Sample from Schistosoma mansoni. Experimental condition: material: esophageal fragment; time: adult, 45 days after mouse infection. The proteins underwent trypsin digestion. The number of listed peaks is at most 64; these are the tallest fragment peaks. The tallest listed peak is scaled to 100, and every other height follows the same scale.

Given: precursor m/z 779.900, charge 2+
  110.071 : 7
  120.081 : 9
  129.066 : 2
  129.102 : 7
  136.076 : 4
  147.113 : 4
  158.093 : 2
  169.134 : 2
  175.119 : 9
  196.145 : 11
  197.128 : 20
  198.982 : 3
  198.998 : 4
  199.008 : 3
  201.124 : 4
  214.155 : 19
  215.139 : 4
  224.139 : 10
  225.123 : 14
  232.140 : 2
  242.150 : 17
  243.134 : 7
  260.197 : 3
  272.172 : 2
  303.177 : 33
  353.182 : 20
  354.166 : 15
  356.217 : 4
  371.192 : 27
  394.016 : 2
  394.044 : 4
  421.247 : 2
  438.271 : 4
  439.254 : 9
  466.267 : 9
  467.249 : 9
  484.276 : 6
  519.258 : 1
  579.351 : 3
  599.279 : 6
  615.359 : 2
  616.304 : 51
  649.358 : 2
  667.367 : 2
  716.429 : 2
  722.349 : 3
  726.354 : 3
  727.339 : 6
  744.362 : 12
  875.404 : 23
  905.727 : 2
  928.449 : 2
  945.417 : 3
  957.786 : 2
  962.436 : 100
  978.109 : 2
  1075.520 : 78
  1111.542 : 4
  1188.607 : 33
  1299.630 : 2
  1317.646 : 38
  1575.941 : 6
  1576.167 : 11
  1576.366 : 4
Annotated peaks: 175.12 y1 +R | 232.14 y2 +G | 303.18 y3 +A | 519.26 y5 +TD | 616.30 y6 +P | 744.36 y7 +Q | 875.40 y8 +M | 962.44 y9 +S | 1075.52 y10 +I | 1188.61 y11 +I | 1317.65 y12 +E | 242.15 b2 +QL | 371.19 b3 +E | 484.28 b4 +I | 158.09 y1-NH3 | 599.28 y6-NH3 | 726.35 y7-H2O | 727.34 y7-NH3 | 945.42 y9-NH3 | 1299.63 y12-H2O | 224.14 b2-H2O | 225.12 b2-NH3 | 353.18 b3-H2O | 354.17 b3-NH3 | 466.27 b4-H2O | 467.25 b4-NH3 | 579.35 b5-H2O | 667.37 b6-NH3 | 214.16 a2 | 129.07 int(AG) | 201.12 int(IS) | 215.14 int(LE-CO) | 243.13 int(LE) | 356.22 int(LEI)
Peptide: QLEIISMQPTDAGR
Confidence: very high
Modified residues: none; Formula: C65H111N19O23S; Calculated monoisotopic mass: 1557.7821 Da; Explained intensity: 81%; Backbone bonds with an ion: 11 of 13; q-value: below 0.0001; Source protein: Hemicentin-1 (A0A5K4FDL1); Protein positions: 1989-2002